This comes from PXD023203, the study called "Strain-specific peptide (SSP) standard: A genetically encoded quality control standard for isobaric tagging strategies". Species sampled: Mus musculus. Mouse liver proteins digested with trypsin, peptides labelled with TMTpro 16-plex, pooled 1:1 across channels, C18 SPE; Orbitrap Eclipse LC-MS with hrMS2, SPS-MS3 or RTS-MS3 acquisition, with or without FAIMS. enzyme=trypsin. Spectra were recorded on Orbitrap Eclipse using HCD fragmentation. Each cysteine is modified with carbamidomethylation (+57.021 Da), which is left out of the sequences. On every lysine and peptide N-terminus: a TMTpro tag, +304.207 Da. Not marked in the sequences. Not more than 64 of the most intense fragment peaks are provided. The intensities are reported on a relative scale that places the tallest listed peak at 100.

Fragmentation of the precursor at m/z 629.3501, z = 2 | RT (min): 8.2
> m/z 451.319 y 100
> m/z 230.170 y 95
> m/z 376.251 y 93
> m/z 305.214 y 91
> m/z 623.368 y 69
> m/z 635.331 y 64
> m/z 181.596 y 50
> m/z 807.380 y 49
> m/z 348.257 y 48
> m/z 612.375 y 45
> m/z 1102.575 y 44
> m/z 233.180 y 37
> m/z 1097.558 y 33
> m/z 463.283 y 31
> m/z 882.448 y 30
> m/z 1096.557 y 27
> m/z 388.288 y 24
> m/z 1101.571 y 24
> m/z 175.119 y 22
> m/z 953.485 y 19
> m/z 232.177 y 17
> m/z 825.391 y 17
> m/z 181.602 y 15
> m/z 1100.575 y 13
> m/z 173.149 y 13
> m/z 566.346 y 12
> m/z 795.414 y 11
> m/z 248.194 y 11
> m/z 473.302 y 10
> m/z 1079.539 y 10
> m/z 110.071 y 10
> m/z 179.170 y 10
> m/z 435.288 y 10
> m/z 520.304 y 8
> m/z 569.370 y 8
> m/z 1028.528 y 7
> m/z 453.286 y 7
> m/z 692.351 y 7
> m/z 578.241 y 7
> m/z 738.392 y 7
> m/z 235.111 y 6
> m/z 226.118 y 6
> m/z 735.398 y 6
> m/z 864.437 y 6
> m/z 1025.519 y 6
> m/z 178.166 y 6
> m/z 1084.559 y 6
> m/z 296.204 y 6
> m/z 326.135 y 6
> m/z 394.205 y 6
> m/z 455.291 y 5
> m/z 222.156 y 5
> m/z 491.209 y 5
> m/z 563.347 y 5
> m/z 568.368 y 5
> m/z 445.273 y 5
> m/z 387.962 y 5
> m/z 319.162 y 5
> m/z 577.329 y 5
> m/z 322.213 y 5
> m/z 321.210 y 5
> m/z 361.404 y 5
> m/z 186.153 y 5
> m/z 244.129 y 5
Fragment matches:
y1 +K 451.32
y2 +D 566.35
y3 +G 623.37
y4 +D 738.39
y5 +G 795.41
y6 +S 882.45
b1 +A 376.25
b2 +S 463.28
b3 +G 520.30
b4 +D 635.33
b5 +G 692.35
b6 +D 807.38
y6-H2O 864.44
b2-H2O 445.27
a1 348.26
a2 435.29
intact tag 305.21
First choice: ASGDGDK [99%]
Modified residues: only the fixed ones
Chemical formula: C40[13C]14H90N10[15N]4O19
Theoretical neutral mass: 1256.6858 Da
Precursor mass error: -0.1 ppm
Bonds covered: 6 of 6
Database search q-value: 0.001
Protein: Aspartate aminotransferase, mitochondrial (Got2, P05202)
Location: 250-256
Species: Mus musculus
Measured neutral mass: 1256.686 Da
Specificity: one end was not made by the enzyme
Residues the ladder does not order: none